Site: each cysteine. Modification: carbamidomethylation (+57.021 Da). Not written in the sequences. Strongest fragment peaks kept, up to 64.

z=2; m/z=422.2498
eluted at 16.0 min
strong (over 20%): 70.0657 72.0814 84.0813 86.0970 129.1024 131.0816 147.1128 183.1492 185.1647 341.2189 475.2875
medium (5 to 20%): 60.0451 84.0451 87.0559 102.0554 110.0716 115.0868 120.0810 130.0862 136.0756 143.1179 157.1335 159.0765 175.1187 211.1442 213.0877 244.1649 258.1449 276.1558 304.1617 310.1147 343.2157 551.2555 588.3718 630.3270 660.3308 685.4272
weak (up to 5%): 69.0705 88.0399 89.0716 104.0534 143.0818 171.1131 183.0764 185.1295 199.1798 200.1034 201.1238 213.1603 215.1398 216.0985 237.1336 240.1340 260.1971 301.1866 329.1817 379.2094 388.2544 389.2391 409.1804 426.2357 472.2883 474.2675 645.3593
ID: SAPISAGIK, 0.99
Modified residues: none; Elemental formula: C37H66N10O12; Theoretical neutral mass: 842.4862 Da; Matched intensity: 57%; Backbone bonds with an ion: 6 of 8; Organism: Plasmodium falciparum; Observed mass: 842.485 Da
What each peak is: 147.1128 y1+, 260.1971 y2+, 388.2544 y4+, 475.2875 y5+, 588.3718 y6+, 685.4272 y7+, 343.2157 y7++, 159.0765 b2+, 129.1024 y1-H2O+, 130.0862 y1-NH3+, 60.0451 a1+, 131.0816 a2+, 143.1179 int(GI-CO), 171.1131 int(GI), 183.1492 int(PI-CO), 201.1238 int(IS), 211.1442 int(PI), 216.0985 int(SAG), 329.1817 int(ISAG), 426.2357 int(PISAG), 70.0657 immonium P, 84.0813 immonium K-NH3, 86.0970 immonium L/I

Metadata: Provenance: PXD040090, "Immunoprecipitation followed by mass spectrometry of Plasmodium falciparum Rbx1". This one is from Plasmodium falciparum 3D7. Interaction partners of the Plasmodium falciparum RING-box protein Rbx1 were identified by Myc-Trap immunoprecipitation from parasites episomally expressing myc-tagged PfRbx1. Wild type D10 parasites processed the same way served as the control, with three experiments each. Sample conditions: genotype: episomal PfRbx1-myc expression; treatment: Myc-Trap immunoprecipitation; extract: anti-Myc immunoprecipitate eluate. Proteins were cut into peptides with trypsin. Instrument: Q Exactive HF; fragmentation: HCD.